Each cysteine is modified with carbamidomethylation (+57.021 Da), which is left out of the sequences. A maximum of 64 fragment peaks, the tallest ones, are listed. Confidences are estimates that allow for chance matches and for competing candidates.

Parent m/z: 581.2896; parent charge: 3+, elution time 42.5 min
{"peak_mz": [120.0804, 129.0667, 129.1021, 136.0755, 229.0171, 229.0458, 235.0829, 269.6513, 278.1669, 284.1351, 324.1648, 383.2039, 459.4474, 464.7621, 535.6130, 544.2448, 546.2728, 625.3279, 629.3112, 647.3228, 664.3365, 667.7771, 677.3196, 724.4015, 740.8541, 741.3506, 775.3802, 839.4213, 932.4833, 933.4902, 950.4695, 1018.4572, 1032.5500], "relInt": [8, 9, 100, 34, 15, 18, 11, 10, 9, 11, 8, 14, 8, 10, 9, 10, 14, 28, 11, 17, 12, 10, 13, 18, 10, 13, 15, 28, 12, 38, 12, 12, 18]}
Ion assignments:
* 383.2039 = y3
* 625.3279 = y5
* 724.4015 = y6
* 839.4213 = y7
* 546.2728 = b5
* 647.3228 = b6
* 324.1648 = b6²⁺
* 775.3802 = b7
* 1018.4572 = b9
* 129.0667 = y1-H2O
* 950.4695 = y8-NH3
* 629.3112 = b6-H2O
First choice: KIGSCTQQDVELHVQ, 0.99
Modified residues: only the fixed ones
Elemental formula: C72H120N22O26S
Calculated monoisotopic mass: 1740.8465 Da
Precursor error: +0.3 ppm
Backbone bonds with an ion: 7 of 14
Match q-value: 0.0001
From protein: Aspartate--tRNA ligase, cytoplasmic (DARS1, P14868)
Position in protein: 126-140
Protein's organism: Homo sapiens
Order taken from the database: K1-C5, E11-L12, H13-Q15

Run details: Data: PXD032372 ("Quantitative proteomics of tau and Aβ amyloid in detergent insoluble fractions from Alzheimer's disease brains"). Taxon: Homo sapiens. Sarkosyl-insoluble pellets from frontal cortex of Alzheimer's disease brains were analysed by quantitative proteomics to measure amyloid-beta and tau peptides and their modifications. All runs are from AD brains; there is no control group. Conditions of this sample: material: frontal cortex; clinical group: Alzheimer's disease. Proteins were subjected to digestion with Lys-N. Acquisition details: instrument Orbitrap Eclipse, fragmentation HCD.